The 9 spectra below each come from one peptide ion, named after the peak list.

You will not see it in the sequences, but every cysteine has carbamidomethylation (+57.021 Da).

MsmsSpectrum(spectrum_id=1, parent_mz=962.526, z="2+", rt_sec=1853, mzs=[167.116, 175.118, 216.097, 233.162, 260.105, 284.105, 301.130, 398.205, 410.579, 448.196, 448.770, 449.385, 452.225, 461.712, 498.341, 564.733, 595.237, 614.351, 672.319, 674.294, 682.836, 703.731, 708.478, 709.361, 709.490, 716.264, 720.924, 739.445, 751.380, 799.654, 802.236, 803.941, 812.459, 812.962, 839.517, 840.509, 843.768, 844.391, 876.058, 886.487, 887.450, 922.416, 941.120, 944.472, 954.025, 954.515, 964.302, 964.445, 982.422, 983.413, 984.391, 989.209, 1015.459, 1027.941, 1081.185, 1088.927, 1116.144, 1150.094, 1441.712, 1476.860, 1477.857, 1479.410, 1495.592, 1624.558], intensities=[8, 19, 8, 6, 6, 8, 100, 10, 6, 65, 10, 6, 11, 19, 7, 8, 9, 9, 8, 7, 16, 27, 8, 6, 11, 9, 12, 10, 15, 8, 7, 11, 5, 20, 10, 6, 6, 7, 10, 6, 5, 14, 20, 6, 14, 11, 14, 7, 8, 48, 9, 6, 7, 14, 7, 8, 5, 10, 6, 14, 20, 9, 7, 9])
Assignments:
* 175.118 = y(1)+ +R
* 498.341 = y(4)+ +PLI
* 708.478 = y(6)+ +PI
* 839.517 = y(7)+ +M
* 1476.860 = y(13)+
* 812.459 = y(14)++ +F
* 301.130 = b(2)+ +YH
* 448.196 = b(3)+ +F
* 674.294 = b(5)+ +PE
* 844.391 = b(7)+ +GL
* 954.025 = p-NH3++
* 1477.857 = y(13)+ 13C
Assignment: YHFPEGLLQMPIPLIR, probability 0.99

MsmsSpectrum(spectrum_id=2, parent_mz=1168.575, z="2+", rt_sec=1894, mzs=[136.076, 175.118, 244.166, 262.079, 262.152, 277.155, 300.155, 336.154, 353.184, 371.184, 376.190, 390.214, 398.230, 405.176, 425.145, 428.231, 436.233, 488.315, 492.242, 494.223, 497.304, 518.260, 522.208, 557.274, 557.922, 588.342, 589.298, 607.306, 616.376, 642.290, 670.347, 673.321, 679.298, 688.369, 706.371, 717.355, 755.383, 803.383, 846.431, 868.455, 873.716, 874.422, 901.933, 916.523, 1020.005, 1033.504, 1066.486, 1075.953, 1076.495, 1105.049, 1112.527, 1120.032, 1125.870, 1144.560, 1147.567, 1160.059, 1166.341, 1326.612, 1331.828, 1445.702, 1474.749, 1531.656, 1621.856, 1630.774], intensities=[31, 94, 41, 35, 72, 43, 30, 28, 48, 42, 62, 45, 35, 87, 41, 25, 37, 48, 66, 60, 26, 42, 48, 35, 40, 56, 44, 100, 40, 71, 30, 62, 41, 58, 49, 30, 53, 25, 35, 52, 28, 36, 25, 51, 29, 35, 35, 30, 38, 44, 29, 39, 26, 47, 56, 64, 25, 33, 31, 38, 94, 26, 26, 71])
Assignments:
* 642.290 = y(5)+
* 755.383 = y(6)+ +L
* 868.455 = y(7)+ +L
* 1144.560 = y(9)+ +FE
* 1445.702 = y(12)+ +DSV
* 1630.774 = y(14)+ +NA
* 607.306 = b(6)+
* 706.371 = b(7)+ +V
* 518.260 = b(5)-H2O+
* 589.298 = b(6)-H2O+
* 688.369 = b(7)-H2O+
* 803.383 = b(8)-NH3+
* 874.422 = b(9)-NH3+
* 1076.495 = b(11)-NH3+
* 244.166 = a(3)+
* 1160.059 = p-NH3++
* 336.154 = internal TYA
* 136.076 = Y immonium
Assignment: IGTTYAVNADSVFELLSYNMK, probability 0.90

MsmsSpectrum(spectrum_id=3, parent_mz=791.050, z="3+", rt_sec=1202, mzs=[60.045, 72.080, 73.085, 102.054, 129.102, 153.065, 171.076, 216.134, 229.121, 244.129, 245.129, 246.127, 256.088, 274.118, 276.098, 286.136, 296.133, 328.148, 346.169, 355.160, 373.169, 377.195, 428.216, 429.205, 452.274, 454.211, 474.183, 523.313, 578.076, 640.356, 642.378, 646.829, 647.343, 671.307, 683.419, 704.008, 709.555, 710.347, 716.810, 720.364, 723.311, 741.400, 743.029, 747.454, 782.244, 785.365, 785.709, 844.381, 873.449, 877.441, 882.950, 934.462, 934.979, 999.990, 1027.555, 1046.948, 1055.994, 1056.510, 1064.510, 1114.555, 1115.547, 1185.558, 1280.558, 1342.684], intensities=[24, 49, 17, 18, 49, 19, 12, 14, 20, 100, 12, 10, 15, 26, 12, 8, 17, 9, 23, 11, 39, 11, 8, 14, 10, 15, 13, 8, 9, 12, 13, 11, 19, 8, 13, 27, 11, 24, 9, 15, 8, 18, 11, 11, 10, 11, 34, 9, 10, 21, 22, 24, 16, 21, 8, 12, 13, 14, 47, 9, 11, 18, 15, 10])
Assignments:
* 646.829 = y(12)++
* 720.364 = y(13)++ +F
* 877.441 = y(16)++ +SNI
* 934.462 = y(17)++ +N
* 999.990 = y(18)++ +M
* 1064.510 = y(19)++ +E
* 743.029 = y(20)+++ +V
* 244.129 = b(3)+ +SGV
* 373.169 = b(4)+ +E
* 716.810 = b(13)++
* 129.102 = y(1)-H2O+
* 1055.994 = y(19)-NH3++
* 355.160 = b(4)-H2O+
* 60.045 = a(1)+
* 216.134 = a(3)+
* 785.365 = p-NH3+++
* 286.136 = internal GVE
* 429.205 = internal NSNI
* 72.080 = V immonium
* 102.054 = E immonium
Assignment: SGVEMNSNIFHESGIEAHVSVK, probability 0.90

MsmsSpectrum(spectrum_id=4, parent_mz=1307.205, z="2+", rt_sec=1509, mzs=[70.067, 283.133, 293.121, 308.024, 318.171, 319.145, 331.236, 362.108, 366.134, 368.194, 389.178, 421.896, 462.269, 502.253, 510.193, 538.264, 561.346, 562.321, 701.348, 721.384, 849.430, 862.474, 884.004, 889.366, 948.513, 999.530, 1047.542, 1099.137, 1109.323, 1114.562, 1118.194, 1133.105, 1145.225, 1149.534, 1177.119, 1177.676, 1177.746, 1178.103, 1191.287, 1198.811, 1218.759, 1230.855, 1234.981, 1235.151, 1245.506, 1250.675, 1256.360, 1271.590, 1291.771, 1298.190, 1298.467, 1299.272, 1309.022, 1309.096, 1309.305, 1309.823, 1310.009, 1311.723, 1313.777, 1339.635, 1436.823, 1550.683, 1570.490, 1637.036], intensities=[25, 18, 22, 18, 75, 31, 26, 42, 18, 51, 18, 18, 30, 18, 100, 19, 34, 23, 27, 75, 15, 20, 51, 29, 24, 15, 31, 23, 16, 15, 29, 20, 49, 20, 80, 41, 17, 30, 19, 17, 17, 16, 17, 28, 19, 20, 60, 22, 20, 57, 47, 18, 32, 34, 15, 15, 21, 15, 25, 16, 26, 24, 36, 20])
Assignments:
* 331.236 = y(3)+ +ALK
* 462.269 = y(4)+ +M
* 561.346 = y(5)+ +V
* 862.474 = y(8)+ +ETA
* 999.530 = y(9)+ +H
* 1436.823 = y(13)+
* 1177.119 = y(23)++
* 1133.105 = b(22)-H2O++
* 1298.190 = p-H2O++
* 70.067 = P immonium
Assignment: FLPGYAAGASELPLKVHETAVMALK, probability 0.90

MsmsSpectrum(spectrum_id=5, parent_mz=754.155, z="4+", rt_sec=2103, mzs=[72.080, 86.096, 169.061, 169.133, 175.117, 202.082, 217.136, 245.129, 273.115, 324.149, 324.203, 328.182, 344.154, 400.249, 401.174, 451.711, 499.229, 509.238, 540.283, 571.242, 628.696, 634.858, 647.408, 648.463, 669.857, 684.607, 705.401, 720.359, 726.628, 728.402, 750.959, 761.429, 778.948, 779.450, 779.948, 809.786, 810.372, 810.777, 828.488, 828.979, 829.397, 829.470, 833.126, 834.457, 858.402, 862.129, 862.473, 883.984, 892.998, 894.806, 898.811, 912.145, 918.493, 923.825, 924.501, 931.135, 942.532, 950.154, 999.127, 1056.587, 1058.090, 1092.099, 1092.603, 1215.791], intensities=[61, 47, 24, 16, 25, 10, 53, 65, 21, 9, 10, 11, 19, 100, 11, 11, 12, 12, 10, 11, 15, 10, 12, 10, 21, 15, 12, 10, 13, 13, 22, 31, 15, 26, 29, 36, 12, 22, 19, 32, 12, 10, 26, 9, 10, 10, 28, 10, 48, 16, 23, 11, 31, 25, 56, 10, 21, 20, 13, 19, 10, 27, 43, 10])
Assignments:
* 175.117 = y(1)+ +R
* 761.429 = y(6)+
* 778.948 = y(14)++
* 828.488 = y(15)++ +V
* 892.998 = y(16)++ +E
* 942.532 = y(17)++ +V
* 628.696 = y(17)+++
* 1056.587 = y(19)++ +DL
* 1092.099 = y(20)++ +A
* 728.402 = y(20)+++
* 833.126 = y(24)+++
* 862.129 = y(25)+++ +S
* 923.825 = y(27)+++ +AN
* 245.129 = b(2)+ +LM
* 883.984 = y(16)-H2O++
* 499.229 = b(5)-H2O+
* 571.242 = b(6)-NH3+
* 217.136 = a(2)+
* 273.115 = internal ANS
* 328.182 = internal DLV
* 344.154 = internal ANSA
* 72.080 = V immonium
* 86.096 = L/I immonium
* 779.450 = y(14)++ 13C
* 779.948 = y(14)++ 13C2
* 1092.603 = y(20)++ 13C
Assignment: LMANSAGSVADLVEVGIRVEGLADVIMKR, probability 0.90

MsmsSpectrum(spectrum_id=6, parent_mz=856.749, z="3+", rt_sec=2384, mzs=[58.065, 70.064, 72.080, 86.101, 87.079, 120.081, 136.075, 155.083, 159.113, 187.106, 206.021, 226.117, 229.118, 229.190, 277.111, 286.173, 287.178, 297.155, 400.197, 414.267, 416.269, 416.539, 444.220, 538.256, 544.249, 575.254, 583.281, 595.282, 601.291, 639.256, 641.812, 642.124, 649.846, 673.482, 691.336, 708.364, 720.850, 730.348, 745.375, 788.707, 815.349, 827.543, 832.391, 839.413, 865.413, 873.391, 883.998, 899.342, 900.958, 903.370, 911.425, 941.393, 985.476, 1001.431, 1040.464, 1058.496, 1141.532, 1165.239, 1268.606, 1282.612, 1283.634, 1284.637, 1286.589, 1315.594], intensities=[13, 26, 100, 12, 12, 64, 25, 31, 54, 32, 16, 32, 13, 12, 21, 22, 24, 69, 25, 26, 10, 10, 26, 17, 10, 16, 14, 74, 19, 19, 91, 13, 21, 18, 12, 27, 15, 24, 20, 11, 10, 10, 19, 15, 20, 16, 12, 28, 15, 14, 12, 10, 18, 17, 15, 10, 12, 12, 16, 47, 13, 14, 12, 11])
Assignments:
* 538.256 = y(4)+
* 595.282 = y(5)+ +G
* 708.364 = y(6)+ +L
* 839.413 = y(7)+ +M
* 1282.612 = y(12)+
* 641.812 = y(12)++
* 187.106 = b(2)+ +SV
* 286.173 = b(3)+ +V
* 601.291 = b(5)+ +EW
* 911.425 = b(7)+ +FY
* 1040.464 = b(8)+ +E
* 1286.589 = b(10)+ +FV
* 691.336 = y(6)-NH3+
* 583.281 = b(5)-H2O+
* 730.348 = b(6)-H2O+
* 1268.606 = b(10)-H2O+
* 159.113 = a(2)+
* 226.117 = internal PGA
* 229.118 = internal VE
* 297.155 = internal PGAA
* 444.220 = internal PGAAF
* 70.064 = P immonium
* 72.080 = V immonium
* 120.081 = F immonium
* 136.075 = Y immonium
Assignment: SVVEWFYEFVPGAAFMLGFSER, probability 0.90

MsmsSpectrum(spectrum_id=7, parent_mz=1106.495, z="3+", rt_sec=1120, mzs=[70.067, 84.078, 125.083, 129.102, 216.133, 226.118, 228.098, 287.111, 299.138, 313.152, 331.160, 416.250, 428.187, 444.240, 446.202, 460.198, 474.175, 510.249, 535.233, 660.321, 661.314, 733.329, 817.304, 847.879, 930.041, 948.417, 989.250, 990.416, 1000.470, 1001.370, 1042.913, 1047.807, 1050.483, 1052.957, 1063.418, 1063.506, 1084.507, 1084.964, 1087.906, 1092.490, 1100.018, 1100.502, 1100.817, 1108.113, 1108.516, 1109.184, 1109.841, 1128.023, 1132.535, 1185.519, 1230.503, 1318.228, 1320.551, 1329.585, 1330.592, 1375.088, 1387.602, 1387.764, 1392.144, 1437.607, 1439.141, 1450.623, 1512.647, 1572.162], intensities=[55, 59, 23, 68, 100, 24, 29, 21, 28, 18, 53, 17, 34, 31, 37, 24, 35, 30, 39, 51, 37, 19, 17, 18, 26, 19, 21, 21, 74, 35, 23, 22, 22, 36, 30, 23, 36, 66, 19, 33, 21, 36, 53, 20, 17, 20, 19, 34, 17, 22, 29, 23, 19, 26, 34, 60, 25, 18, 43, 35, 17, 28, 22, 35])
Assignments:
* 535.233 = y(4)+
* 733.329 = y(6)+ +PT
* 990.416 = y(8)+ +PC
* 1084.507 = y(19)++
* 1128.023 = y(20)++ +S
* 1185.519 = y(21)++ +D
* 1329.585 = y(23)++ +CQ
* 1437.607 = y(25)++ +TD
* 216.133 = b(2)+ +SK
* 331.160 = b(3)+ +D
* 444.240 = b(4)+ +L
* 660.321 = b(6)+ +TD
* 948.417 = b(8)+ +CQ
* 1063.418 = b(9)+ +D
* 1320.551 = b(12)+ +SAV
* 1392.144 = b(25)++
* 129.102 = y(1)-H2O+
* 313.152 = b(3)-H2O+
* 416.250 = a(4)+
* 1100.502 = p-H2O+++
* 1100.817 = p-NH3+++
* 70.067 = P immonium
Assignment: SKDLTDCQDSAVQSTGMAYIRPCPTCPMK, probability 0.90

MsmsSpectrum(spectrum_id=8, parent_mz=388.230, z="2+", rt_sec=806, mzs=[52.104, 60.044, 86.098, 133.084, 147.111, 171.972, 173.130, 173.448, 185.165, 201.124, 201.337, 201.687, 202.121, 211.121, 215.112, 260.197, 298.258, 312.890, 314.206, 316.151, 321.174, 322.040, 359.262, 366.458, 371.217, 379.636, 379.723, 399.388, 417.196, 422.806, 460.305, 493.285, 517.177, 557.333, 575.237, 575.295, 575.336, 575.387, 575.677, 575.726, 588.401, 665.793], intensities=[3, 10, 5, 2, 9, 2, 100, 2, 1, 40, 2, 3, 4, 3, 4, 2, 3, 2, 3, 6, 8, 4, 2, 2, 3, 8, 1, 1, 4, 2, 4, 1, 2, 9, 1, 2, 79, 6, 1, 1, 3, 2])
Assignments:
* 147.111 = y(1)+ +K
* 260.197 = y(2)+ +I
* 359.262 = y(3)+ +V
* 460.305 = y(4)+ +T
* 575.336 = y(5)+ +D
* 201.124 = b(2)+ +SI
* 316.151 = b(3)+ +D
* 417.196 = b(4)+ +T
* 557.333 = y(5)-H2O+
* 60.044 = a(1)+
* 173.130 = a(2)+
* 379.723 = p-NH3++
* 314.206 = internal TVI
* 86.098 = L/I immonium
Assignment: SIDTVIK, probability 0.90

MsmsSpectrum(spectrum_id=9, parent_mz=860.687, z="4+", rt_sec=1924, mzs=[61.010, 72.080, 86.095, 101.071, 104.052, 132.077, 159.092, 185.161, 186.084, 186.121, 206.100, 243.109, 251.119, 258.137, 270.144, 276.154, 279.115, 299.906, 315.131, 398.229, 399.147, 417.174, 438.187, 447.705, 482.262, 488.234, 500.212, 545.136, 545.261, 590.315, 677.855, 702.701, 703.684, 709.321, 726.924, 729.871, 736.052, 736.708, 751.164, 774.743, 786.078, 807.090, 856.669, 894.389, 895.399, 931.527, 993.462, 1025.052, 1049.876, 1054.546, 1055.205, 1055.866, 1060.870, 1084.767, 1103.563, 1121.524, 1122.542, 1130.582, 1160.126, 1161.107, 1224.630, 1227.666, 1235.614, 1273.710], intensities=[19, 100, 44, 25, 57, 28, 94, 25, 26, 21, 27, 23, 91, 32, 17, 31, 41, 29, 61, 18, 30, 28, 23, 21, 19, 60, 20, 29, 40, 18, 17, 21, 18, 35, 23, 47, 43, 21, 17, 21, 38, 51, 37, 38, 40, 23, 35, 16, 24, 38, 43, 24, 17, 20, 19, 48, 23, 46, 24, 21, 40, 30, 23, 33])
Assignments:
* 276.154 = y(2)+ +EK
* 488.234 = y(4)+ +PD
* 545.261 = y(5)+ +G
* 894.389 = y(7)+ +WY
* 447.705 = y(7)++
* 993.462 = y(8)+ +V
* 1121.524 = y(9)+ +Q
* 1054.546 = y(27)+++
* 279.115 = b(2)+ +MF
* 1103.563 = b(19)++
* 736.052 = b(19)+++
* 1160.126 = b(20)++ +L
* 1122.542 = y(19)-NH3++
* 251.119 = a(2)+
* 243.109 = internal QN
* 315.131 = internal GQE
* 399.147 = internal GPDE
* 72.080 = V immonium
* 86.095 = L/I immonium
* 101.071 = Q immonium
* 104.052 = M immonium
* 159.092 = W immonium
* 895.399 = y(7)+ 13C
Assignment: MFGQELLFGRLDKDTLQNVLQVWYGPDEK, probability 0.90

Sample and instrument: Enzyme used for proteolysis: trypsin. Note that fragmentation was by CID.